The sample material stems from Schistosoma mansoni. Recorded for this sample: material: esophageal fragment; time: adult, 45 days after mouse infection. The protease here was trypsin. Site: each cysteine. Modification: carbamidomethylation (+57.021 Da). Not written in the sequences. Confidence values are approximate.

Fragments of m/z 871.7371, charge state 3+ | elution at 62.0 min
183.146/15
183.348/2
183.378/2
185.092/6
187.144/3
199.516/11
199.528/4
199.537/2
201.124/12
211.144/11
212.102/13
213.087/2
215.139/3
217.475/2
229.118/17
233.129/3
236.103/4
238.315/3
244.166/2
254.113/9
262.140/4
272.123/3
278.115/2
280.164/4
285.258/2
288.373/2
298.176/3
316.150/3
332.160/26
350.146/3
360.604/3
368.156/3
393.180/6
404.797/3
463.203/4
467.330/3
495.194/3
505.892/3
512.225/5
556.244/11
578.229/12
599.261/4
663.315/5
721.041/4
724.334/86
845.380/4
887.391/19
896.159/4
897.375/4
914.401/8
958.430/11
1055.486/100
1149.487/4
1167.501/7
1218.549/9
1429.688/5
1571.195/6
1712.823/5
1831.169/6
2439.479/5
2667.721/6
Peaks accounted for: y_2 262.140 | y_3 393.180 | y_4 556.244 | y_6 724.334 | y_7 887.391 | y_8 958.430 | y_9 1055.486 | y_10 1218.549 | b_2 229.118 | b_3 316.150 | b_8 914.401 | b_8-17 897.375 | b_11-18 1167.501 | a_2 201.124 | internal-SP 185.092 | internal-PI 211.144 | internal-PN 212.102 | internal-SSP-18 254.113 | internal-SSP 272.123 | internal-SPI-18 280.164 | internal-SPI 298.176 | internal-YPA 332.160 | internal-PAYM 463.203 | internal-PNWN 512.225 | internal-PAYMD 578.229 | internal-PAYPAY 663.315
Assignment: VESSPNWNPSSPIYPAYPAYMDK
Match probability: 99%
Formula: C120H169N27O37S; Calculated mass: 2612.1893 Da; Matched intensity: 74%; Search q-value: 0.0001